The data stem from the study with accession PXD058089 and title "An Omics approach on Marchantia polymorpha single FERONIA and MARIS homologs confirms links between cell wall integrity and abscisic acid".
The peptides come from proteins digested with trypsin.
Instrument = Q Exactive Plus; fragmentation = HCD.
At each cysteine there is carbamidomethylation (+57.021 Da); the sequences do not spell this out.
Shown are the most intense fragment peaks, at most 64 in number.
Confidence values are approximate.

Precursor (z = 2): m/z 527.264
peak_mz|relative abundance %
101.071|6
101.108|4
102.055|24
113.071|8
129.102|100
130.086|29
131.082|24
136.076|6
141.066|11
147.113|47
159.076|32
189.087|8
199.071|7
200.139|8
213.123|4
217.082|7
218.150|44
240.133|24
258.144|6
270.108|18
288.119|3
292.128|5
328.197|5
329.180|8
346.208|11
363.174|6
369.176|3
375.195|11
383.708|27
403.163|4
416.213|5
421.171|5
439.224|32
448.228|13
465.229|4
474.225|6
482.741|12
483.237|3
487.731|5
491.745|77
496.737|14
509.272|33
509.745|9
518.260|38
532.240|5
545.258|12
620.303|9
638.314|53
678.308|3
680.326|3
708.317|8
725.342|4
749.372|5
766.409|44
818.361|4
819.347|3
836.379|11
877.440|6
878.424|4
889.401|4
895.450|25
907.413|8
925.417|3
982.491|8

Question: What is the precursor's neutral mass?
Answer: 1052.513 Da, calculated as (m/z − 1.00728) × 2.

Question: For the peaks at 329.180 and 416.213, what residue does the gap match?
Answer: Gap of 87.033 observed, consistent with residue mass 87.032 for serine (S).

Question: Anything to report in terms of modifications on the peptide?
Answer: Yes - oxidation on M8.

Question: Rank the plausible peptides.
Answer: SLQSEKSM[+15.9949]K, probable

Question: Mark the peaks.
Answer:
129.102 y1-H2O
638.314 y5
147.113 y1
518.260 precursor-H2O++
509.272 y4
130.086 y1-NH3
102.055 Imm-E
545.258 b5
836.379 y7-NH3
620.303 y5-H2O
329.180 b3
907.413 b8
708.317 y6-NH3
363.174 y6++
101.071 Imm-Q
416.213 b4
889.401 b8-H2O
725.342 y6
101.108 Imm-K

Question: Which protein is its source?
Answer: Multiple inositol polyphosphate phosphatase 1 (Mp_1g01490, A0AAF6AKE1), residues 368 to 376 (not unique: other genes encoding it, 1).